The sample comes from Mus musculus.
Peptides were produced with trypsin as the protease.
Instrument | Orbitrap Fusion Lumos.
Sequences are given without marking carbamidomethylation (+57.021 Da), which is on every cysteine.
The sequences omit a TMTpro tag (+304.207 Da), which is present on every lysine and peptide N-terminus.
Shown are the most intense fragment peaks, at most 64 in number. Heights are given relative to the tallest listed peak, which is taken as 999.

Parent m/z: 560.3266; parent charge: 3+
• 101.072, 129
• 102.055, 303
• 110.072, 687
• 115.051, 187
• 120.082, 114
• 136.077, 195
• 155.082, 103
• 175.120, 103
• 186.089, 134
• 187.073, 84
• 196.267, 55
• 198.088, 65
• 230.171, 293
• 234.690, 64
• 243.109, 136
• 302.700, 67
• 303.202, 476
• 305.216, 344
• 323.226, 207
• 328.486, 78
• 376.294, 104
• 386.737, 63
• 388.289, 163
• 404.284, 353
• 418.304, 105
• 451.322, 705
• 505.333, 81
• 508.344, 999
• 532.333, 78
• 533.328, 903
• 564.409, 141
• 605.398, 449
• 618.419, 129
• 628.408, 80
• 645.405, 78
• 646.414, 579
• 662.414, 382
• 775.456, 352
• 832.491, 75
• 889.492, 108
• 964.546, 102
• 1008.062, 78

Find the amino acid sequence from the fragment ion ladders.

At charge 3+, a precursor m/z of 560.3266 gives a neutral mass of 1677.958 Da.

The y ladder begins at 19.018 (water plus a proton) and is read from the C-terminus:
y1 451.322: +432.304 = K(+304.21)
y2 508.344: +57.022 = G
y3 605.398: +97.054 = P
y4 662.414: +57.016 = G
Whole peptide (MH+) minus the last y ion: 1016.55 = residues left unassigned

Series: b; read from: N-terminus; start: a proton (1.007):
b1 404.284: +403.277 = V with the terminal +304.21
b2 533.328: +129.044 = E
b3 646.414: +113.086 = L/I
b4 775.456: +129.042 = E
b? 889.492: +114.036 = perhaps N, or G + G

Across the two ladders, b 889.492 to the complement of y 662.414: 128.07 = Q

Together the steps give VELE[gap 114.036]QGPGK, with each open stretch written as its mass. Mass does not tell L from I, so L stands for either.

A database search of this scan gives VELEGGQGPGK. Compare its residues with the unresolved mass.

114.036 Da is GG, whose residues add up to 114.043.
The whole peptide comes to 1677.955 Da, against 1677.958 measured.

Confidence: near certain
Ions assigned:
y2: 508.344
b2: 533.328
y1: 451.322
b3: 646.414
y3++: 303.202
y3: 605.398
y4: 662.414
b1: 404.284
b4: 775.456
intact tag: 305.216
imm. E: 102.055
int(GG): 115.051
int(GGQ): 243.109
int(GQ): 186.089
imm. Q: 101.072
a3: 618.419
b6: 889.492
int(GP): 155.082
int(EG): 187.073
a2: 505.333
b3-H2O: 628.408